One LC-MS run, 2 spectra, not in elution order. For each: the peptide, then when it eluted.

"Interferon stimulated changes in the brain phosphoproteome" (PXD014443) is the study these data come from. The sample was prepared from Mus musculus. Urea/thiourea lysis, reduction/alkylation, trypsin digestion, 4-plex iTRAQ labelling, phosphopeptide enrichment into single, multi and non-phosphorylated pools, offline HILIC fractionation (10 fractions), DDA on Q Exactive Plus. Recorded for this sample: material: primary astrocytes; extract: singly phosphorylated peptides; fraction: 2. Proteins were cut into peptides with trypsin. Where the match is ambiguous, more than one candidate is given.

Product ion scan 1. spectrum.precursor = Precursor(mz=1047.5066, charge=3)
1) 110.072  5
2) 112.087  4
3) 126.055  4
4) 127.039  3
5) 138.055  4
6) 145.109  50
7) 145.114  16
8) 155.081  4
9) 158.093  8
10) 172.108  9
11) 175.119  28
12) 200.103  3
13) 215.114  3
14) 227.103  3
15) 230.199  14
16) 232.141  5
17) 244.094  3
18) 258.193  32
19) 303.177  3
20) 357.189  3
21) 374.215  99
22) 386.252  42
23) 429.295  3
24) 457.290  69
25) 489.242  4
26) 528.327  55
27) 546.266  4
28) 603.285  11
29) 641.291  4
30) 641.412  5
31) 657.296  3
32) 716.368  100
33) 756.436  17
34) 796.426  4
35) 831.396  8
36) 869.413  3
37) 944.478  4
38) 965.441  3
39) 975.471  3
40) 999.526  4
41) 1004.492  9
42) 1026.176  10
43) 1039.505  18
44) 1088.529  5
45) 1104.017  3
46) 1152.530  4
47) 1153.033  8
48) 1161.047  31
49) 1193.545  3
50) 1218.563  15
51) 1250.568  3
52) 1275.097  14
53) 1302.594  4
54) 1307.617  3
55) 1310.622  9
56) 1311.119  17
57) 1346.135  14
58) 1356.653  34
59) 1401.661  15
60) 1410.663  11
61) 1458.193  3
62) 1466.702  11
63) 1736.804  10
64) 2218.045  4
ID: (itraq4)-LQAALDNEAGGRPAM(ox)EPGNGSLDLGGDAAGR (high, 99%)
Ions assigned:
1) 110.072  5 = unassigned
2) 112.087  4 = imm R-NH3
3) 126.055  4 = unassigned
4) 127.039  3 = unassigned
5) 138.055  4 = unassigned
6) 145.109  50 = cleaved tag
7) 145.114  16 = unassigned
8) 155.081  4 = PG internal
9) 158.093  8 = y1-NH3
10) 172.108  9 = QA-CO internal
11) 175.119  28 = y1
12) 200.103  3 = QA internal
13) 215.114  3 = y2-NH3
14) 227.103  3 = EP internal
15) 230.199  14 = a1
16) 232.141  5 = y2
17) 244.094  3 = NE internal
18) 258.193  32 = b1
19) 303.177  3 = y3
20) 357.189  3 = y4-NH3
21) 374.215  99 = y4
22) 386.252  42 = b2
23) 429.295  3 = a3
24) 457.290  69 = b3
25) 489.242  4 = y5
26) 528.327  55 = b4
27) 546.266  4 = y6
28) 603.285  11 = y7
29) 641.291  4 = unassigned
30) 641.412  5 = b5
31) 657.296  3 = unassigned
32) 716.368  100 = y8
33) 756.436  17 = b6
34) 796.426  4 = unassigned
35) 831.396  8 = y9
36) 869.413  3 = unassigned
37) 944.478  4 = y10
38) 965.441  3 = unassigned
39) 975.471  3 = unassigned
40) 999.526  4 = b8
41) 1004.492  9 = unassigned
42) 1026.176  10 = prec-CH4SO+++
43) 1039.505  18 = unassigned
44) 1088.529  5 = y12
45) 1104.017  3 = unassigned
46) 1152.530  4 = unassigned
47) 1153.033  8 = unassigned
48) 1161.047  31 = unassigned
49) 1193.545  3 = unassigned
50) 1218.563  15 = y26-CH4SO++
51) 1250.568  3 = y26++
52) 1275.097  14 = unassigned
53) 1302.594  4 = unassigned
54) 1307.617  3 = unassigned
55) 1310.622  9 = unassigned
56) 1311.119  17 = unassigned
57) 1346.135  14 = unassigned
58) 1356.653  34 = y15
59) 1401.661  15 = unassigned
60) 1410.663  11 = b28-H2O++
61) 1458.193  3 = unassigned
62) 1466.702  11 = unassigned
63) 1736.804  10 = unassigned
64) 2218.045  4 = unassigned
RT: 107.7 min

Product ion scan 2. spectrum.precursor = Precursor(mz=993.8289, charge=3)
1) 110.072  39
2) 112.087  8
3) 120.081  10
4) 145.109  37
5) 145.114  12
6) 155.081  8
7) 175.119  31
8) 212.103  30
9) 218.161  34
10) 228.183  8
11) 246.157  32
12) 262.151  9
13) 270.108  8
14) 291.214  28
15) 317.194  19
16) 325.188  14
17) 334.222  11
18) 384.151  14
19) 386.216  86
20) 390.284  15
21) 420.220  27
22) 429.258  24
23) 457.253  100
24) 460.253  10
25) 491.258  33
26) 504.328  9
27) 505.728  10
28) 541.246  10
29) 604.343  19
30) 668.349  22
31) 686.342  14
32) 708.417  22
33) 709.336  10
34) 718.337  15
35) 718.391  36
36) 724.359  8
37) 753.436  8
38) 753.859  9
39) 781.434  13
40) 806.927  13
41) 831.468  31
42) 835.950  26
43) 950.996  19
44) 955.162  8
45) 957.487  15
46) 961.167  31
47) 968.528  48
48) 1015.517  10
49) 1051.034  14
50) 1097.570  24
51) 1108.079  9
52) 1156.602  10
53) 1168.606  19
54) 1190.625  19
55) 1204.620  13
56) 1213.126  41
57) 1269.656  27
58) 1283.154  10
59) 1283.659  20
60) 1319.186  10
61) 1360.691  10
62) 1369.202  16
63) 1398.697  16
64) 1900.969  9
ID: (itraq4)-TAS(ph)APNLAETEK(itraq4)ETAEHLNLAGTSR (high, 99%)
Ions assigned:
1) 110.072  39 = imm H
2) 112.087  8 = imm R-NH3
3) 120.081  10 = unassigned
4) 145.109  37 = cleaved tag
5) 145.114  12 = unassigned
6) 155.081  8 = unassigned
7) 175.119  31 = y1
8) 212.103  30 = PN internal
9) 218.161  34 = a1
10) 228.183  8 = unassigned
11) 246.157  32 = b1
12) 262.151  9 = y2
13) 270.108  8 = unassigned
14) 291.214  28 = unassigned
15) 317.194  19 = b2
16) 325.188  14 = PNL internal
17) 334.222  11 = unassigned
18) 384.151  14 = unassigned
19) 386.216  86 = b3-H3PO4
20) 390.284  15 = unassigned
21) 420.220  27 = y4
22) 429.258  24 = unassigned
23) 457.253  100 = b4-H3PO4
24) 460.253  10 = unassigned
25) 491.258  33 = y5
26) 504.328  9 = unassigned
27) 505.728  10 = unassigned
28) 541.246  10 = unassigned
29) 604.343  19 = y6
30) 668.349  22 = b6-H3PO4
31) 686.342  14 = unassigned
32) 708.417  22 = unassigned
33) 709.336  10 = unassigned
34) 718.337  15 = unassigned
35) 718.391  36 = y7
36) 724.359  8 = unassigned
37) 753.436  8 = unassigned
38) 753.859  9 = unassigned
39) 781.434  13 = b7-H3PO4
40) 806.927  13 = b13-H3PO4++
41) 831.468  31 = y8
42) 835.950  26 = y14++
43) 950.996  19 = y16++
44) 955.162  8 = unassigned
45) 957.487  15 = b16-H3PO4++
46) 961.167  31 = prec-H3PO4+++
47) 968.528  48 = y9
48) 1015.517  10 = y17++
49) 1051.034  14 = y18++
50) 1097.570  24 = y10
51) 1108.079  9 = unassigned
52) 1156.602  10 = unassigned
53) 1168.606  19 = y11
54) 1190.625  19 = unassigned
55) 1204.620  13 = y21-NH3++
56) 1213.126  41 = y21++
57) 1269.656  27 = y12
58) 1283.154  10 = y23-H3PO4++
59) 1283.659  20 = y23-H3PO4++ 13C
60) 1319.186  10 = unassigned
61) 1360.691  10 = unassigned
62) 1369.202  16 = unassigned
63) 1398.697  16 = y13
64) 1900.969  9 = y16
RT: 122.4 min